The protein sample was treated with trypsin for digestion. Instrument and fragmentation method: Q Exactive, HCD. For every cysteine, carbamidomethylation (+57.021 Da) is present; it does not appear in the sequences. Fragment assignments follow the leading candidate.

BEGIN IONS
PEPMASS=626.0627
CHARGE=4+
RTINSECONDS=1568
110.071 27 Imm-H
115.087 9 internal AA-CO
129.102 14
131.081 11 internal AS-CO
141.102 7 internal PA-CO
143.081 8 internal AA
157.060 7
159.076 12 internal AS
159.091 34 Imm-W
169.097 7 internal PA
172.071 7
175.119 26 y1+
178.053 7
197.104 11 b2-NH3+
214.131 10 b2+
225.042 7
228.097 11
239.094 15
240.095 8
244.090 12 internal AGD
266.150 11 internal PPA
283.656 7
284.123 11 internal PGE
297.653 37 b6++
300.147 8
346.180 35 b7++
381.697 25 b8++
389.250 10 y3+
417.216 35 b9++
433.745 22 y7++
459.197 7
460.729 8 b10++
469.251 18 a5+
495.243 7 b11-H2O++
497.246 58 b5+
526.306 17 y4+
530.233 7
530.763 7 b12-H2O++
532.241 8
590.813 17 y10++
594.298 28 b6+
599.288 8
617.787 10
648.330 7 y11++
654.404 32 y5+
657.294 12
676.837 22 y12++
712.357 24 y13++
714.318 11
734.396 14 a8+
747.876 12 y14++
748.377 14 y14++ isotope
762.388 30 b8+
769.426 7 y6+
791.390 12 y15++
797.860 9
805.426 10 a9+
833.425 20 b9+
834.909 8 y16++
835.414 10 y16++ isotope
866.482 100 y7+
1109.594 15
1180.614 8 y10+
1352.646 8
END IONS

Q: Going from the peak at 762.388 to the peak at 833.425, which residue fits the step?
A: Gap: 71.037 | Match: alanine (A) | Residue mass: 71.037

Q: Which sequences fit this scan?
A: GRPGEPPAASSAAGDAGWPN[+0.9840]KHTLR
How sure: confident
Not ruled out: none in contention

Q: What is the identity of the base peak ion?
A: The m/z 866.482 peak is y7+, meaning the last 7 residues (PNKHTLR), charge 1+.

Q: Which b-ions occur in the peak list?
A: b2, b5, b6, b7, b8, b9 and b10.